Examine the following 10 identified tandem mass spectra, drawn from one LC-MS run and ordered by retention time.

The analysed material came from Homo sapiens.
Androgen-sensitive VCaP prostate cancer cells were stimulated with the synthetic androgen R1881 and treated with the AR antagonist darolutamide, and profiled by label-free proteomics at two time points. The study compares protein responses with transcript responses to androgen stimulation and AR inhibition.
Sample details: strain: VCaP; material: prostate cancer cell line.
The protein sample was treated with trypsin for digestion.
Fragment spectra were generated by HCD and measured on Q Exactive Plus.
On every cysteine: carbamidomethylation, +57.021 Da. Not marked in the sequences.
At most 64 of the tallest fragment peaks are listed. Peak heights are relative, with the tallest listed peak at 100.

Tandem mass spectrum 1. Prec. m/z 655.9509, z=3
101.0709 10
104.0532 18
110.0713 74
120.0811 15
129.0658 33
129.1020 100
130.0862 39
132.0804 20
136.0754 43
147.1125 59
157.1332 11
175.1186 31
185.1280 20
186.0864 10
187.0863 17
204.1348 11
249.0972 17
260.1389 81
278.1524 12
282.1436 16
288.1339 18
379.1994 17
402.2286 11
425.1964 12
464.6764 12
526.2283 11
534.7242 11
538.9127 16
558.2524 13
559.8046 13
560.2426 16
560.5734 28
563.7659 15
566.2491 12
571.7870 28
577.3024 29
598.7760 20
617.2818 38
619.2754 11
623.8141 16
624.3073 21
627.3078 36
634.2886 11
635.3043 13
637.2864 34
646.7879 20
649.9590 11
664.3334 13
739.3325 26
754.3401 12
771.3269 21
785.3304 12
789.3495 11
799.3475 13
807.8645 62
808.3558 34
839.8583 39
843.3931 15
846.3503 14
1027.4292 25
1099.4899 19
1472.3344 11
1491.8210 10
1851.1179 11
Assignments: 147.1125 y1+ +K, 278.1524 y2+ +M, 379.1994 y3+ +T, 577.3024 y5+ +PT, 664.3334 y6+ +S, 771.3269 y13++, 839.8583 y14++ +H, 560.2426 y14+++, 288.1339 b2+ +TW, 425.1964 b3+ +H, 534.7242 b8++, 129.1020 y1-H2O+, 130.0862 y1-NH3+, 739.3325 y13-CH4SO++, 807.8645 y14-CH4SO++, 785.3304 b13-H2O++, 260.1389 a2+, 101.0709 Imm-Q, 104.0532 Imm-M, 110.0713 Imm-H, 560.5734 y14+++ M+1
Peptide call: TWHERDQDM[+15.9949]SSPTTMK
Confidence: 99%

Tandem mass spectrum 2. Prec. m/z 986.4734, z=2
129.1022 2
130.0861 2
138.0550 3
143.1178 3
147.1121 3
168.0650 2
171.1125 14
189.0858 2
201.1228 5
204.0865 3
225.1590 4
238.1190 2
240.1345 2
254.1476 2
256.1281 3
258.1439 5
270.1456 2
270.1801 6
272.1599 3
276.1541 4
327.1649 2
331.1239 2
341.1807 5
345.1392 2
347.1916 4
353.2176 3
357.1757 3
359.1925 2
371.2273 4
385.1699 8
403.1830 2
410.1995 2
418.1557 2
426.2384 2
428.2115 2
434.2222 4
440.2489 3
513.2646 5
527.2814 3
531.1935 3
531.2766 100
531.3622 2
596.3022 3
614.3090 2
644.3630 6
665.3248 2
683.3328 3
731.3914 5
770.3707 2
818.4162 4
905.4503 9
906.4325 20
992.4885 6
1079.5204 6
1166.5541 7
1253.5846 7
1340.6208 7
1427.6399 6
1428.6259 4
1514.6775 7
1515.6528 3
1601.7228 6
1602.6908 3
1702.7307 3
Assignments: 147.1121 y1+ +K, 276.1541 y2+ +E, 347.1916 y3+ +A, 434.2222 y4+ +S, 531.2766 y5+ +P, 644.3630 y6+ +I, 731.3914 y7+ +S, 818.4162 y8+ +S, 905.4503 y9+ +S, 992.4885 y10+ +S, 1079.5204 y11+ +S, 1166.5541 y12+ +S, 1253.5846 y13+ +S, 1340.6208 y14+ +S, 1427.6399 y15+ +S, 1514.6775 y16+ +S, 1601.7228 y17+ +S, 171.1125 b2+ +VA, 270.1801 b3+ +V, 371.2273 b4+ +T, 129.1022 y1-H2O+, 130.0861 y1-NH3+, 258.1439 y2-H2O+, 513.2646 y5-H2O+, 353.2176 b4-H2O+, 440.2489 b5-H2O+, 527.2814 b6-H2O+, 614.3090 b7-H2O+, 143.1178 a2+, 189.0858 int(TS), 201.1228 int(VT), 238.1190 int(PSA-H2O), 254.1476 int(AVT-H2O), 256.1281 int(PSA), 272.1599 int(AVT), 359.1925 int(AVTS), 385.1699 int(PSAE)
Peptide call: VAVTSSSSSSSSSSSIPSAEK
Confidence: 99%

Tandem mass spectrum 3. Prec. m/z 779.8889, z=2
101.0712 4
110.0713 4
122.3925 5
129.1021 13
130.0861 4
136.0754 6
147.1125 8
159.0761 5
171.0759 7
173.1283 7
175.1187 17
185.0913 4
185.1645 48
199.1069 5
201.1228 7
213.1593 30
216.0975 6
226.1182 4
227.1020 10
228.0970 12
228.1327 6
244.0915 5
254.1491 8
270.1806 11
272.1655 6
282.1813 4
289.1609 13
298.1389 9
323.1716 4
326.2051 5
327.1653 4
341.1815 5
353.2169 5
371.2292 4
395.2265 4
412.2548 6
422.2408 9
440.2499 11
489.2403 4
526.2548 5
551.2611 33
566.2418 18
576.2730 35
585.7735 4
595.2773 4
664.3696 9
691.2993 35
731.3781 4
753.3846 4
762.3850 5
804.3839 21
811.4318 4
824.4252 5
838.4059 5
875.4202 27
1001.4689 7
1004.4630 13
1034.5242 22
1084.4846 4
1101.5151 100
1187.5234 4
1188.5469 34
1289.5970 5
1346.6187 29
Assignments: 175.1187 y1+ +R, 289.1609 y2+ +N, 489.2403 y4+ +AE, 576.2730 y5+ +S, 691.2993 y6+ +D, 804.3839 y7+ +I, 875.4202 y8+ +A, 1004.4630 y9+ +E, 1101.5151 y10+ +P, 551.2611 y10++, 1188.5469 y11+ +S, 1289.5970 y12+ +T, 1346.6187 y13+ +G, 213.1593 b2+ +VL, 270.1806 b3+ +G, 371.2292 b4+ +T, 1084.4846 y10-NH3+, 585.7735 y11-H2O++, 353.2169 b4-H2O+, 440.2499 b5-H2O+, 185.1645 a2+, 159.0761 int(GT), 185.0913 int(SP), 199.1069 int(PE-CO), 216.0975 int(EN-CO), 227.1020 int(PE), 244.0915 int(EN), 298.1389 int(PEA)
Peptide call: VLGTSPEAIDSAENR
Confidence: 99%

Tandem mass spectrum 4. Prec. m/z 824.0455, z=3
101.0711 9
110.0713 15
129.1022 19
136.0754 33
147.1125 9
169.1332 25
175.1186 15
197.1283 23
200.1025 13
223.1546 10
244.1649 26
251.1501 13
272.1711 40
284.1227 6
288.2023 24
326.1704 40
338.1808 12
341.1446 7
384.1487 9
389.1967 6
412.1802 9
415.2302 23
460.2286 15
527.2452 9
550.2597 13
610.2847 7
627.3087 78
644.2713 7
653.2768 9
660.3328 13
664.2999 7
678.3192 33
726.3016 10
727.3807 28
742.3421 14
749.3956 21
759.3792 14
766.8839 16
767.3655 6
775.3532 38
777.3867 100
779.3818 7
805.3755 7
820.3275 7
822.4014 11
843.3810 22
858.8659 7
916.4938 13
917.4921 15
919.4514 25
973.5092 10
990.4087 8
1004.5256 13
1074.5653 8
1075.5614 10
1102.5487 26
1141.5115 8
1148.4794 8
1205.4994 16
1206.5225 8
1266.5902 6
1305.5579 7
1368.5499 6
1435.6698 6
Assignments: 147.1125 y1+ +K, 244.1649 y2+ +P, 415.2302 y4+ +GN, 627.3087 y6+ +PD, 742.3421 y7+ +D, 843.3810 y8+ +T, 990.4087 y9+ +M[+15.9949], 1148.4794 y11+ +GT, 1205.4994 y12+ +G, 251.1501 b2+ +HI, 338.1808 b3+ +S, 550.2597 b5+ +PD, 678.3192 b6+ +Q, 777.3867 b7+ +V, 389.1967 b7++, 973.5092 b9+ +PV, 1102.5487 b10+ +E, 129.1022 y1-H2O+, 610.2847 y6-NH3+, 1141.5115 y12-CH4SO+, 759.3792 b7-H2O+, 223.1546 a2+, 749.3956 a7+, 169.1332 int(VP-CO), 197.1283 int(VP), 326.1704 int(PVE), 341.1446 int(PDQ), 384.1487 int(PDGN), 101.0711 Imm-Q, 110.0713 Imm-H, 136.0754 Imm-Y
Peptide call: HISPDQVPVEYGGTM[+15.9949]TDPDGNPK
Confidence: 99%

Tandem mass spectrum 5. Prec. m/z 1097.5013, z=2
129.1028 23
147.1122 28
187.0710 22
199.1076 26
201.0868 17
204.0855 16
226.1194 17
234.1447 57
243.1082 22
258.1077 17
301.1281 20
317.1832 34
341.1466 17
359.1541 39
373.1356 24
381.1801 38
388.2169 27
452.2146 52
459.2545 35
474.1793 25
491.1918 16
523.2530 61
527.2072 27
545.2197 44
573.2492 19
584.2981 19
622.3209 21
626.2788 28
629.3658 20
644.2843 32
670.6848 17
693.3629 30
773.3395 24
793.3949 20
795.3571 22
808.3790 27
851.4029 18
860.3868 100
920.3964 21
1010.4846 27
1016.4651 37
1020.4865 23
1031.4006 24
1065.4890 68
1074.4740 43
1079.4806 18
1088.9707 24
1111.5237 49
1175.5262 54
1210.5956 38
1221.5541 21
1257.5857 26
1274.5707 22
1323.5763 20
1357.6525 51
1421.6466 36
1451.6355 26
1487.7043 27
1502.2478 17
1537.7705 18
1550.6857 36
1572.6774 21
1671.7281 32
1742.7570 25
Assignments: 147.1122 y1+ +K, 234.1447 y2+ +S, 381.1801 y3+ +M[+15.9949], 452.2146 y4+ +A, 523.2530 y5+ +A, 622.3209 y6+ +V, 693.3629 y7+ +A, 808.3790 y8+ +D, 1074.4740 y10+ +HE, 1175.5262 y11+ +T, 1421.6466 y13+ +FV, 1550.6857 y14+ +E, 359.1541 b4+, 545.2197 b6+ +AD, 644.2843 b7+ +V, 773.3395 b8+ +E, 920.3964 b9+ +F, 1257.5857 b12+ +VTH, 1572.6774 b15+ +EDA, 1671.7281 b16+ +V, 1742.7570 b17+ +A, 129.1028 y1-H2O+, 317.1832 y3-CH4SO+, 388.2169 y4-CH4SO+, 459.2545 y5-CH4SO+, 1010.4846 y10-CH4SO+, 1210.5956 y12-CH4SO+, 341.1466 b4-H2O+, 527.2072 b6-H2O+, 626.2788 b7-H2O+, 1088.9707 precursor-NH3++, 187.0710 int(GE), 201.0868 int(EA), 258.1077 int(GEA), 373.1356 int(GEAD)
Peptide call: ATGEADVEFVTHEDAVAAM[+15.9949]SK
Confidence: 99%

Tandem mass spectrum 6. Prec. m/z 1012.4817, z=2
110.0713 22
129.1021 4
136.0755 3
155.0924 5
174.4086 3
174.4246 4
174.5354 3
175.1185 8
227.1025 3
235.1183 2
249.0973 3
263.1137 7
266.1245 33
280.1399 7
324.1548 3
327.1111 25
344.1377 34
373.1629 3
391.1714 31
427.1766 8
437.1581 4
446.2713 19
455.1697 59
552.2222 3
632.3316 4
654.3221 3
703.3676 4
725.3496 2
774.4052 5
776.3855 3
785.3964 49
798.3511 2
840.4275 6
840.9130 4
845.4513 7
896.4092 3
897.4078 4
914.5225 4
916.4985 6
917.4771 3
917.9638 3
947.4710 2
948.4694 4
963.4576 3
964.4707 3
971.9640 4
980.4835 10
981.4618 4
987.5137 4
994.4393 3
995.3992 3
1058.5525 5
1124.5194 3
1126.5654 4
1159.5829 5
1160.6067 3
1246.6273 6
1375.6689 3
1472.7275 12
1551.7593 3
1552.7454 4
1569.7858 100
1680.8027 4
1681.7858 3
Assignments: 175.1185 y1+ +R, 446.2713 y4+ +ISA, 632.3316 y6+ +AD, 703.3676 y7+ +A, 774.4052 y8+ +A, 845.4513 y9+ +A, 916.4985 y10+ +A, 987.5137 y11+ +A, 1058.5525 y12+ +A, 1246.6273 y14+ +ST, 1375.6689 y15+ +E, 1472.7275 y16+ +P, 1569.7858 y17+ +P, 785.3964 y17++, 917.9638 y19++ +HQ, 327.1111 b2+ +[+42.0106]-M[+15.9949]H, 455.1697 b3+ +Q, 552.2222 b4+ +P, 1551.7593 y17-H2O+, 1552.7454 y17-NH3+, 776.3855 y17-H2O++, 1680.8027 y18-NH3+, 840.4275 y18-H2O++, 840.9130 y18-NH3++, 263.1137 b2-CH4SO+, 391.1714 b3-CH4SO+, 437.1581 b3-H2O+, 427.1766 a3+, 980.4835 precursor-CH4SO++, 227.1025 int(PE), 266.1245 int(HQ), 324.1548 int(PPE), 110.0713 Imm-H
Peptide call: [+42.0106]-M[+15.9949]HQPPESTAAAAAAADISAR
Confidence: 99%

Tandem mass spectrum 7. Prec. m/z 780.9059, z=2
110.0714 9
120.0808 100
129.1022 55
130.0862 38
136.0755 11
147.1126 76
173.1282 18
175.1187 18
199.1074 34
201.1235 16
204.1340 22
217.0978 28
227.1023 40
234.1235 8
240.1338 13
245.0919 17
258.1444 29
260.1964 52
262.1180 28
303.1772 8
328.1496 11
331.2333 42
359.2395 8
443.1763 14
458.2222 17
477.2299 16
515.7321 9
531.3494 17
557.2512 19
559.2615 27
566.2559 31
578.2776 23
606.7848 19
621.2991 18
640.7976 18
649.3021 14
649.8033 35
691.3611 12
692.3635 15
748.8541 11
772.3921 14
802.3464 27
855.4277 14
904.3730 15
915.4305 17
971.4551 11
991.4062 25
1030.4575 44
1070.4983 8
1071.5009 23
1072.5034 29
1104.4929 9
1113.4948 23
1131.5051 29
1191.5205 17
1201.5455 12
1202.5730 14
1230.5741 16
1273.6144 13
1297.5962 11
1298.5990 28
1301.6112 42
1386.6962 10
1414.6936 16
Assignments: 147.1126 y1+ +K, 260.1964 y2+ +L, 331.2333 y3+ +A, 531.3494 y5+ +TV, 559.2615 b4+, 802.3464 b6+ +EN, 915.4305 b7+ +I, 458.2222 b7++, 1030.4575 b8+ +D, 515.7321 b8++, 1131.5051 b9+ +T, 566.2559 b9++, 1230.5741 b10+ +V, 1301.6112 b11+ +A, 1414.6936 b12+ +L, 129.1022 y1-H2O+, 130.0862 y1-NH3+, 1386.6962 y12-H2O+, 1113.4948 b9-H2O+, 557.2512 b9-H2O++, 606.7848 b10-H2O++, 1202.5730 a10+, 1273.6144 a11+, 772.3921 precursor-NH3++
Peptide call: RWTDENIDTVALK
Confidence: 99%
Probably co-isolated: FNPETDYLTGTDGK (2+, m/z 779.36): 204.1340 y2+, 262.1180 b2+, 477.2299 y5+, 578.2776 y6+, 691.3611 y7+, 1070.4983 y10+

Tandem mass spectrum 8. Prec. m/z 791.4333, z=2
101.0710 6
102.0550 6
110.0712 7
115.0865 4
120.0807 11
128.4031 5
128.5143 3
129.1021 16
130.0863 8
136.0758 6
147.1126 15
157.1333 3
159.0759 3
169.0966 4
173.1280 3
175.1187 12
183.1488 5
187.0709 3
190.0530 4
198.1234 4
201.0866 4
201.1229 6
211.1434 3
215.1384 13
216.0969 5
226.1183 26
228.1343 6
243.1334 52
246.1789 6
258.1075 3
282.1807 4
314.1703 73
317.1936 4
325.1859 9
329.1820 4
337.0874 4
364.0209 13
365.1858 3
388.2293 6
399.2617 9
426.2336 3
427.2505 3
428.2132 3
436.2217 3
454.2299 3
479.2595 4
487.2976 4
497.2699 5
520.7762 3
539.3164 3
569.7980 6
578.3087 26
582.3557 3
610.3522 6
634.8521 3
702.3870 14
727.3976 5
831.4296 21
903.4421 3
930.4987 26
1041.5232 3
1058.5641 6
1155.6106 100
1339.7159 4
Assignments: 175.1187 y1+ +R, 317.1936 y3+ +AA, 388.2293 y4+ +A, 487.2976 y5+ +V, 702.3870 y7+ +SQ, 831.4296 y8+ +E, 930.4987 y9+ +V, 1058.5641 y10+ +Q, 1155.6106 y11+ +P, 578.3087 y11++, 634.8521 y12++ +L, 243.1334 b2+ +LE, 314.1703 b3+ +A, 427.2505 b4+ +L, 1041.5232 y10-NH3+, 520.7762 y10-H2O++, 569.7980 y11-NH3++, 215.1384 a2+, 399.2617 a4+, 183.1488 int(LP-CO), 198.1234 int(PQ-CO), 201.0866 int(EA), 211.1434 int(LP), 216.0969 int(SQ), 226.1183 int(PQ), 228.1343 int(QV), 282.1807 int(ALP), 325.1859 int(PQV), 454.2299 int(PQVE), 101.0710 Imm-Q, 102.0550 Imm-E
Peptide call: LEALPQVESQVAAAR
Confidence: 99%

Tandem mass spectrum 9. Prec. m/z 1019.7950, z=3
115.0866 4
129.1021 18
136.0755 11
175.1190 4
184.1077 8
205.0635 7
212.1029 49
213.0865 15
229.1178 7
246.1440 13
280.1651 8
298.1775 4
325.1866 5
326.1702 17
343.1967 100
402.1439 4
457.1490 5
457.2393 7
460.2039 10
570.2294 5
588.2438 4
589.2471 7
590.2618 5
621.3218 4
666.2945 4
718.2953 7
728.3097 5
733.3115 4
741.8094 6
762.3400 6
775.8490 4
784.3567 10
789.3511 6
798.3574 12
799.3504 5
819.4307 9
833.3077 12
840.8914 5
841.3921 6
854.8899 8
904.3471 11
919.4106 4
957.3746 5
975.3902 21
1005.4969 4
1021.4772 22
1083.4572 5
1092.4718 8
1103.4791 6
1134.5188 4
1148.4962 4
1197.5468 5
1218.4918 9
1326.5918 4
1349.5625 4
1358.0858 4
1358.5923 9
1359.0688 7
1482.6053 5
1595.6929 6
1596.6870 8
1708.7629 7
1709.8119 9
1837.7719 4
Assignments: 246.1440 y2+ +NL, 343.1967 y3+ +P, 457.2393 y4+ +N, 762.3400 y7+ +GM[+15.9949]T, 1349.5625 y12+, 460.2039 b4+, 589.2471 b5+ +E, 718.2953 b6+ +E, 833.3077 b7+ +D, 904.3471 b8+ +A, 975.3902 b9+ +A, 1103.4791 b10+ +K, 1218.4918 b11+ +D, 1482.6053 b13+ +TY, 741.8094 b13++, 1595.6929 b14+ +I, 798.3574 b14++, 1708.7629 b15+ +I, 854.8899 b15++, 919.4106 b16++ +E, 1148.4962 b20++, 1358.0858 b24++, 229.1178 y2-NH3+, 325.1866 y3-H2O+, 326.1702 y3-NH3+, 957.3746 b9-H2O+, 733.3115 b13-NH3++, 789.3511 b14-H2O++, 1083.4572 b19-NH3++, 184.1077 int(NP-CO), 205.0635 int(GM[+15.9949]), 212.1029 int(NP), 136.0755 Imm-Y, 1358.5923 b24++ M+1, 1596.6870 b14+ M+1
Peptide call: KSEDEEDAAKDTYIIECQGIGM[+15.9949]TNPNL
Confidence: 99%

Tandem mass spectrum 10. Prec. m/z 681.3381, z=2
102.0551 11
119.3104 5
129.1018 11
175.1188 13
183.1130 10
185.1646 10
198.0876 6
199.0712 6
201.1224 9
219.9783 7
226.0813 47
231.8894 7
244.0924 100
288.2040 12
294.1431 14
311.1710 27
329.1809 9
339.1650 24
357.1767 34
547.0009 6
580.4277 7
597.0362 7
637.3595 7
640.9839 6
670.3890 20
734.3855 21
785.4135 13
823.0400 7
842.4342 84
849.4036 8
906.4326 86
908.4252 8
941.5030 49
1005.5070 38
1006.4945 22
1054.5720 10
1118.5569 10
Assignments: 175.1188 y1+ +R, 288.2040 y2+ +L, 734.3855 y6+, 906.4326 y8+ +GD, 1005.5070 y9+ +V, 244.0924 b2+ +EN, 357.1767 b3+ +I, 670.3890 y6-CH4SO+, 785.4135 y7-CH4SO+, 842.4342 y8-CH4SO+, 941.5030 y9-CH4SO+, 226.0813 b2-H2O+, 339.1650 b3-H2O+, 102.0551 a1+, 329.1809 a3+
Peptide call: ENIVGDAM[+15.9949]EVLR
Confidence: 99%